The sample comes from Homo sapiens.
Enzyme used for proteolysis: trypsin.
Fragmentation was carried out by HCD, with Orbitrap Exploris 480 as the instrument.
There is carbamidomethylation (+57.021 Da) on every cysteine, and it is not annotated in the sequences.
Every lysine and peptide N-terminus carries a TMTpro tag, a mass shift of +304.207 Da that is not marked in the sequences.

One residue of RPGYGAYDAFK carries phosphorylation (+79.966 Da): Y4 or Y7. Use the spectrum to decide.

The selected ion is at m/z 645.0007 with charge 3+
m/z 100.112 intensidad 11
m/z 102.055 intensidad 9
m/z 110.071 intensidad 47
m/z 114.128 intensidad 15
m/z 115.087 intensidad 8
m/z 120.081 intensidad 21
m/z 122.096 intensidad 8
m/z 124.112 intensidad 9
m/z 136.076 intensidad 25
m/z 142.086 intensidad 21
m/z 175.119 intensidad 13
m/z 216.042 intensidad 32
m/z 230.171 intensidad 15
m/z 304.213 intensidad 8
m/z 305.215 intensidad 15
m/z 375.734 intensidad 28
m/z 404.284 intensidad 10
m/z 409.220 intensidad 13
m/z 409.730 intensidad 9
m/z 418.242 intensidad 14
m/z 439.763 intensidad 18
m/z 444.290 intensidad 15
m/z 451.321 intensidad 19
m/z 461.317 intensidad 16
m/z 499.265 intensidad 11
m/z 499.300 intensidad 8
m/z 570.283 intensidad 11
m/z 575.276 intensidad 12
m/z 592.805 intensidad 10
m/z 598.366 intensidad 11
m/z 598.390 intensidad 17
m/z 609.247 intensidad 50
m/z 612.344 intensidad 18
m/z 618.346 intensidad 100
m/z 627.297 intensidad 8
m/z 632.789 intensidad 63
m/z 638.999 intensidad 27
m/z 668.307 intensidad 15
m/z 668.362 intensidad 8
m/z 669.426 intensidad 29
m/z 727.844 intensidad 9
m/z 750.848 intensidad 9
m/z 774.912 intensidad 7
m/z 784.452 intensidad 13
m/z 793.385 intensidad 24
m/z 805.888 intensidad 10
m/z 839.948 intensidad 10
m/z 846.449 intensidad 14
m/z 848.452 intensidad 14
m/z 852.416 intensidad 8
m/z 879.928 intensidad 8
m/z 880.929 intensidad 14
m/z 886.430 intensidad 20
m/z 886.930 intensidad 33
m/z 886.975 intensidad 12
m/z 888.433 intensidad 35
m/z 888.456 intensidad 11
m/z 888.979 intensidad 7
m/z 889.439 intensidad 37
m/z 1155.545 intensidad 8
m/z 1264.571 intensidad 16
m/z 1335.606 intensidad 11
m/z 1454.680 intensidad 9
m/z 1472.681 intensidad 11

So it is Y7: RPGYGAY[Phospho]DAFK. Localization to Y7 is in line with b5²⁺ at 418.242 and y7 at 1155.545; localization to Y4 is not.

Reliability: 98%
Peak identities:
mz,ion
451.32,y1
598.39,y2
669.43,y3
784.45,y4
1155.55,y7
1472.68,y10
461.32,b1
418.24,b5²⁺
575.28,b7²⁺
1264.57,b8
632.79,b8²⁺
1335.61,b9
668.31,b9²⁺
1454.68,y10-H2O
727.84,y10-H2O²⁺
598.37,b3-NH3
409.73,b5-NH3²⁺
612.34,precursor-H3PO4³⁺
639.00,precursor-H2O³⁺
120.08,Imm-F
136.08,Imm-Y
216.04,Imm-Y(ph)
305.22,tag ion